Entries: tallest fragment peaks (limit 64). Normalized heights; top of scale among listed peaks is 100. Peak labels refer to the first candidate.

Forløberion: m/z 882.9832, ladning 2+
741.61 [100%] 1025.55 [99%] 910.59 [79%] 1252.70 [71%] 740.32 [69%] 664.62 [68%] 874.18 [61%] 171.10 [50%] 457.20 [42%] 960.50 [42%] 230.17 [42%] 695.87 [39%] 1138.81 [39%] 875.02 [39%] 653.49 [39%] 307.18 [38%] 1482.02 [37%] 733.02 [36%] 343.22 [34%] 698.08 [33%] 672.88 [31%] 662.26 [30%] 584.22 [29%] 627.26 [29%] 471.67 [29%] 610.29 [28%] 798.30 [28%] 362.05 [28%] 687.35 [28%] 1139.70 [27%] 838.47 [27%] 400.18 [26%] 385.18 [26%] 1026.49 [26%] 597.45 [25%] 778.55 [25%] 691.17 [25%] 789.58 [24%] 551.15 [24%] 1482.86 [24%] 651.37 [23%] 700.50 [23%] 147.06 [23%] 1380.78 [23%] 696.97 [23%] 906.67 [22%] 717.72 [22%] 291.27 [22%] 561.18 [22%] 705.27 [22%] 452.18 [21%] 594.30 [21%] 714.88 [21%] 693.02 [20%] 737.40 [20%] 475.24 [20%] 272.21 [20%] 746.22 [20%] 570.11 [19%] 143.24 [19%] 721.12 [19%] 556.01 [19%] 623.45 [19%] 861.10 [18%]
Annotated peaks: 147.06 is y1 | 291.27 is y3 | 362.05 is y4 | 475.24 is y5 | 910.59 is y9 | 1025.55 is y10 | 1138.81 is y11 | 570.11 is y11++ | 1252.70 is y12 | 1380.78 is y13 | 691.17 is y13++ | 1482.02 is y14 | 741.61 is y14++ | 798.30 is y15++ | 171.10 is b2 | 385.18 is b4 | 627.26 is b6 | 610.29 is b6-NH3 | 143.24 is a2 | 740.32 is y7 or b7 | 838.47 is b8-NH3 or y16-H2O++ | 874.18 is prec-H2O++ | 1026.49 is y10 isotope | 1139.70 is y11 isotope | 1482.86 is y14 isotope
Assignment: AVITQNIDGLHQLAGSK (prob. 99%)
PTMs: none
Molecular formula: C76H129N23O25
Calculated monoisotopic mass: 1763.9530 Da
Precursor mass error: -0.7 ppm
Protein: NAD-dependent protein deacetylase (cobB, B8I377)
Protein positions: 99-115
Organism: Ruminiclostridium cellulolyticum
Neutral mass: 1763.952 Da
Order not shown by the fragments: A1-V2, G9-Q12, G15-S16

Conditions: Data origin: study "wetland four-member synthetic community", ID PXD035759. The sample: organism: Ruminiclostridium cellulolyticum + Desulfovibrio vulgaris + Methanospirillum hungatei + Methanosaeta concilii; strain: H10 + Hildenborough + JF-1 + GP6; material: cells (quad-culture cell pellet); medium: modified VM medium with 10 g/L cellulose. The digesting enzyme was trypsin. Mass spectrometer: LTQ Orbitrap Elite. Fragmentation method: HCD. Fragments were measured at unit resolution, so match them within 0.5 m/z.